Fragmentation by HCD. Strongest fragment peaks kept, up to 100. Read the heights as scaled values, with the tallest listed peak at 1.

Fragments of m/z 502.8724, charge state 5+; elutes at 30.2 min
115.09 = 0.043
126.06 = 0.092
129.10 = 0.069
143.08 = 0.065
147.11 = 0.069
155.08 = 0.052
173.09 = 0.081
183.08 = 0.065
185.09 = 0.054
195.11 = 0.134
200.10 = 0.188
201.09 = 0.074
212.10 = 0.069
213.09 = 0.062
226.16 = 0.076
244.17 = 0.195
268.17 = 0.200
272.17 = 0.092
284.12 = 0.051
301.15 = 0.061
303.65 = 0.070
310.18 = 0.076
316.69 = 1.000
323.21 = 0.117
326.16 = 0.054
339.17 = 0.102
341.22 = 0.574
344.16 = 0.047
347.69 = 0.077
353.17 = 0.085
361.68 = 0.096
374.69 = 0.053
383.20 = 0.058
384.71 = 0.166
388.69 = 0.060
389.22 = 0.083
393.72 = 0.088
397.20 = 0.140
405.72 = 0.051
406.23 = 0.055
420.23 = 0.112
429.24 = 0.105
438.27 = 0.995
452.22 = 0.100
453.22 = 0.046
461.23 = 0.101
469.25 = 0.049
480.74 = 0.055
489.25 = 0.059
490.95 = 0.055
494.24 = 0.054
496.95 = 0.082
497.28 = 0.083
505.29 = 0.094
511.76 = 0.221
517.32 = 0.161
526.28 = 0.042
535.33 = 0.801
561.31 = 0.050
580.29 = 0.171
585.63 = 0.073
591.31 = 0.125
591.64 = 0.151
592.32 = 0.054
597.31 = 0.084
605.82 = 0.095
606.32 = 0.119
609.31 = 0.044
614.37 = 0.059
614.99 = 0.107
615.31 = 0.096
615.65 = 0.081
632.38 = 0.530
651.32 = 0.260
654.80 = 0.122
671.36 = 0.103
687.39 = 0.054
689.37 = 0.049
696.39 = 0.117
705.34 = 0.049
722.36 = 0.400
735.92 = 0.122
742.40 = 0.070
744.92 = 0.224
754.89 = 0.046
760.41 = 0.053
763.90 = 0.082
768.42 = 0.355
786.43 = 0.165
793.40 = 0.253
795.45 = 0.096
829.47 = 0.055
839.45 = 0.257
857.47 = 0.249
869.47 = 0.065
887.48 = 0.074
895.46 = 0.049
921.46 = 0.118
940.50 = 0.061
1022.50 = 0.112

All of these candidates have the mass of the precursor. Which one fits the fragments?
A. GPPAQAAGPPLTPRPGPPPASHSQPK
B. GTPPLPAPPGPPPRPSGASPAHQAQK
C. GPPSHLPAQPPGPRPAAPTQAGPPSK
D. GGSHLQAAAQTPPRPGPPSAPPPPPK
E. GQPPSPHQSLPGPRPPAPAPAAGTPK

Answer: D
Matched b and y ion counts: 3 for A, 2 for B, 3 for C, 25 for D and 3 for E.

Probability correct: 99%
Fragment annotation: 115.09 (int AA-CO), 129.10 (y1-H2O), 143.08 (int AA), 147.11 (y1), 155.08 (int PG), 185.09 (int PS), 195.11 (int PP), 200.10 (int QA), 226.16 (y2-H2O), 244.17 (y2), 268.17 (y5^2), 301.15 (int AQT), 316.69 (y6^2), 323.21 (y3-H2O), 326.16 (b7^2), 341.22 (y3), 353.17 (b8-NH3^2), 361.68 (b8^2), 388.69 (b9-NH3^2), 389.22 (int PPPP), 397.20 (b9^2), 438.27 (y4), 452.22 (b5), 461.23 (b10^2), 496.95 (y15^3), 497.28 (y15^3 13C), 505.29 (int PPRPG), 511.76 (b11^2), 535.33 (y5), 561.31 (y12-NH3^2), 580.29 (b6), 632.38 (y6), 651.32 (b7), 687.39 (y14-H2O^2), 696.39 (y14^2), 705.34 (b8-NH3), 722.36 (b8), 735.92 (y15-H2O^2), 744.92 (y15^2), 754.89 (b16-H2O^2), 763.90 (b16^2), 793.40 (b9), 795.45 (y16^2), 895.46 (b19-H2O^2), 921.46 (b10), 1022.50 (b11)